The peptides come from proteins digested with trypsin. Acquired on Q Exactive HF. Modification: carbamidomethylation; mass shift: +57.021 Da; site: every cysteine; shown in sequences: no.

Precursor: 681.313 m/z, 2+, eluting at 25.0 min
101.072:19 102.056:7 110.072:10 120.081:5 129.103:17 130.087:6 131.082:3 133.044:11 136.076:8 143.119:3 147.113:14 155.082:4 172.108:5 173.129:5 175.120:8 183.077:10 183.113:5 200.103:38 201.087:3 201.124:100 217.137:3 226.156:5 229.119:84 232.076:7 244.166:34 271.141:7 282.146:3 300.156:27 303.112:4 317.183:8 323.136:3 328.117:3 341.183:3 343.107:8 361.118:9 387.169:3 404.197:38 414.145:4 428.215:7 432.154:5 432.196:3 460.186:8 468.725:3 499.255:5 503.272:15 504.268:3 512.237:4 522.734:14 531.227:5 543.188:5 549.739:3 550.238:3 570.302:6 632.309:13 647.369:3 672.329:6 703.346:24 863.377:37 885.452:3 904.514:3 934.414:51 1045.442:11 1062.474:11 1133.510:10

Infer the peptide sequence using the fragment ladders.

With a charge of 2+, the precursor at m/z 681.313 amounts to 1360.611 Da as a neutral molecule.

The y ions, taken from the C-terminus, build up from water plus a proton (19.018):
y1 147.113: +128.095 = K
y2 244.166: +97.053 = P
y3 404.197: +160.031 = C(+57.02)
y5 632.309: +228.112 = a mass that would fit D + L/I, or E + V, or M + P
y6 703.346: +71.037 = A
y7 863.377: +160.031 = C(+57.02)
y8 934.414: +71.037 = A
y9 1062.474: +128.060 = Q
y10 1133.510: +71.036 = A
From the last y ion up to MH+: 228.11 = a mass that would fit D + L/I, or E + V, or M + P

For the b series, read from the N-terminus and start from a proton (1.007):
b2 229.119: +228.112 = a mass that would fit D + L/I, or E + V, or M + P
b3 300.156: +71.037 = A
b4 428.215: +128.059 = Q
b5 499.255: +71.040 = A

Putting the steps together: (228.112 Da)AQACA(228.112 Da)CPK. This is not a full sequence.

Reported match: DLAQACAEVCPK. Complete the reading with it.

DL weighs 228.111, for the gap of 228.112.
EV weighs 228.111, for the gap of 228.112.
Whole peptide: calculated 1360.612 Da, measured 1360.611.

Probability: 99%
Annotated peaks: imm. Q 101.072 | imm. E 102.056 | y1-H2O+ 129.103 | y1-NH3+ 130.087 | imm. C(cam) 133.044 | y1+ 147.113 | internal AQ-CO 172.108 | internal AE-H2O 183.077 | internal AQ 200.103 | internal AE 201.087 | a2+ 201.124 | y2-H2O+ 226.156 | b2+ 229.119 | internal AC 232.076 | y2+ 244.166 | internal AQA 271.141 | b3-H2O+ 282.146 | b3+ 300.156 | internal ACA 303.112 | internal CAE-H2O 343.107 | internal CAE 361.118 | y3-NH3+ 387.169 | y3+ 404.197 | b4+ 428.215 | internal ACAE 432.154 | y7++ 432.196 | internal CAEV 460.186 | b5+ 499.255 | y9-H2O++ 522.734 | y5+ 632.309 | y6+ 703.346 | y7+ 863.377 | y8+ 934.414 | y9-NH3+ 1045.442 | y9+ 1062.474 | y10+ 1133.510